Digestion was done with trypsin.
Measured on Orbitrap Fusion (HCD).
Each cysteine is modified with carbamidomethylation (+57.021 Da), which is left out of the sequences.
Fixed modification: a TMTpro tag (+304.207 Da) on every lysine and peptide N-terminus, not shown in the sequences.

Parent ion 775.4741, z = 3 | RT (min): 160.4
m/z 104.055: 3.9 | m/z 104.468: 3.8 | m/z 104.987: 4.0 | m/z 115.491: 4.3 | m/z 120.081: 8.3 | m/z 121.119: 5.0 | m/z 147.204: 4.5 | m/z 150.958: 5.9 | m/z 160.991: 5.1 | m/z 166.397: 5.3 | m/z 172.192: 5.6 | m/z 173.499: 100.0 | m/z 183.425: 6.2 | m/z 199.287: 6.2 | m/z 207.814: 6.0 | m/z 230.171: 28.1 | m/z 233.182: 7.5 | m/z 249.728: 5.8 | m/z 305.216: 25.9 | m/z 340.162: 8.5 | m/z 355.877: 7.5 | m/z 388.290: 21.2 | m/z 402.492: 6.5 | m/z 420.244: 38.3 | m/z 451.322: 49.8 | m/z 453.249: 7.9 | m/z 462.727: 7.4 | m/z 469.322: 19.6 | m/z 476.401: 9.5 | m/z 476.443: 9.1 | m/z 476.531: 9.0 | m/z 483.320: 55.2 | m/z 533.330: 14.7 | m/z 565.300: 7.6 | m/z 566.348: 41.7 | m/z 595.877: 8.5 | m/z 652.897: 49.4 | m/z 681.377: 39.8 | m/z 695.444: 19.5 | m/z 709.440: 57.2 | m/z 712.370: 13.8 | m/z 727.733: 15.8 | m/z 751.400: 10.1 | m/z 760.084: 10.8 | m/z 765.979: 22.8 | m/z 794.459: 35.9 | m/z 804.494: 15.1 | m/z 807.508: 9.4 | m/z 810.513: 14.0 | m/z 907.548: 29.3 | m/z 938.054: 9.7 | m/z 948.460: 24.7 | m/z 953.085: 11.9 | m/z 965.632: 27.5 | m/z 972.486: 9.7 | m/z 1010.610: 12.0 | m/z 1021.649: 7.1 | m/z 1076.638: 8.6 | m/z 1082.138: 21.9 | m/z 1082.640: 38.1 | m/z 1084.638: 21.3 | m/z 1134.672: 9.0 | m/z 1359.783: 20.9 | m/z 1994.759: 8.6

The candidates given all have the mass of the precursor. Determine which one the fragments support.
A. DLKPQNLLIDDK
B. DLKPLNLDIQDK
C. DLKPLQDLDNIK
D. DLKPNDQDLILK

It is A, DLKPQNLLIDDK.

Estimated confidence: secure
Ions assigned:
m/z 709.440: b7++
m/z 483.320: b3++
m/z 451.322: y1
m/z 652.897: b6++
m/z 566.348: y2
m/z 681.377: y3
m/z 420.244: b1
m/z 794.459: y4
m/z 907.548: y5
m/z 965.632: b3
m/z 305.216: tag ion
m/z 765.979: b8++
m/z 1359.783: y9
m/z 533.330: b2
m/z 953.085: y11++
m/z 1134.672: y7
m/z 595.877: b5++
m/z 340.162: PQN internal
m/z 453.249: PQNL internal